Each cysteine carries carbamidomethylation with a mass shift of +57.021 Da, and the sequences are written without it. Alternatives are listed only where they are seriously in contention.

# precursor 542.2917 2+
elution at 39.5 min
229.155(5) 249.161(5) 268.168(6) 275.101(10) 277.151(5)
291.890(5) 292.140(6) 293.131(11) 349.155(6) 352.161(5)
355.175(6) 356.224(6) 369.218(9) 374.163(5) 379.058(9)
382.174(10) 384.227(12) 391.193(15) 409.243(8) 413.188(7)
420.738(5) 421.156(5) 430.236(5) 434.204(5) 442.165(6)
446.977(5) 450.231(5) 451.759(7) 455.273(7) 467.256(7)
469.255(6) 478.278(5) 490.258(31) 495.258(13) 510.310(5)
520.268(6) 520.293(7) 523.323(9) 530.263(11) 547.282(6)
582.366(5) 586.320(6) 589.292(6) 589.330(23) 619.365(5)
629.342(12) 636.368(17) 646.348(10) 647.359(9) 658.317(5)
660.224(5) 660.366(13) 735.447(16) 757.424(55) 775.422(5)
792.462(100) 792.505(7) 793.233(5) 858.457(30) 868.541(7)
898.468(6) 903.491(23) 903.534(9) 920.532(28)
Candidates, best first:
  YQGVNLYVK: confident, 99%
Mods: none
Elemental formula: C51H78N12O14
Monoisotopic mass: 1082.5760 Da
Mass error: -6.6 ppm
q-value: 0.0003
Precursor neutral mass: 1082.569 Da
Assignments: y3 = 409.243, y5 = 636.368, y6 = 735.447, y7 = 792.462, y8 = 920.532, b3 = 349.155, y2-NH3 = 229.155, y7-NH3 = 775.422, y8-NH3 = 903.491, b2-NH3 = 275.101, b6-NH3 = 658.317, internal GVNL = 384.227

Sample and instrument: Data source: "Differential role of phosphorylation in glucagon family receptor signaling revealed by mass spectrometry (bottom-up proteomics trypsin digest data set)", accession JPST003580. The sample analysed here came from Homo sapiens. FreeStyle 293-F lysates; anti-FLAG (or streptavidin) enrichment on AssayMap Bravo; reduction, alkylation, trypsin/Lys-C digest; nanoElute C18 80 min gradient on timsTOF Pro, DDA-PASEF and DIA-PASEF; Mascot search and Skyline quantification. Experimental condition: strain: FreeStyle 293-F; material: cells; treatment: biotinylated GCGR antagonist; dose: 1 µM; time: 10 min. Peptides were produced with trypsin as the protease.